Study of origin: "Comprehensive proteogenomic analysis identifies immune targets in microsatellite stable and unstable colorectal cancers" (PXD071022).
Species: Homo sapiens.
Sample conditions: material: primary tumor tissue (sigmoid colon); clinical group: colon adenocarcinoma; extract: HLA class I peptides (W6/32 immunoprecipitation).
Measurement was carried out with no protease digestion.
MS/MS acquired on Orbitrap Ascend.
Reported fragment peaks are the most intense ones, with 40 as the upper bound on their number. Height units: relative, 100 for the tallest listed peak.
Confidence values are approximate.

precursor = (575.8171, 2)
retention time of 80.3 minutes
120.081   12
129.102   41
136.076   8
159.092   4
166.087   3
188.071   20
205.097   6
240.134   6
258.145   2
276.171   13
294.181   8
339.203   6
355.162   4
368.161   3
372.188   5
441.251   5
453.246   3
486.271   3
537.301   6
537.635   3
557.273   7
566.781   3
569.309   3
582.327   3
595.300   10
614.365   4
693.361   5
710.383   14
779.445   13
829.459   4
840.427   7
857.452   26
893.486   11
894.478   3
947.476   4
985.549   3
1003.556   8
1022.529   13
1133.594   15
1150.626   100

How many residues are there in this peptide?
Peptide length = 9 residues.

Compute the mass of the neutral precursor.
M = (m/z − 1.00728) × 2 = 1149.620 Da.

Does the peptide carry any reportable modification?
None.

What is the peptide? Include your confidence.
KENPLQFKF
How sure: 99%

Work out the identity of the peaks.
1150.626 p; 857.452 b7; 710.383 b6; 779.445 y6; 276.171 y2-H2O; 1022.529 y8; 120.081 imm. F; 893.486 y7; 294.181 y2; 840.427 b7-NH3; 339.203 PLQ internal; 240.134 b2-H2O; 693.361 b6-NH3; 372.188 b3; 441.251 y3; 614.365 PLQFK internal; 355.162 b3-NH3; 829.459 a7; 569.309 y4; 985.549 b8; 166.087 y1; 582.327 b5; 486.271 PLQF internal; 453.246 NPLQ internal; 258.145 b2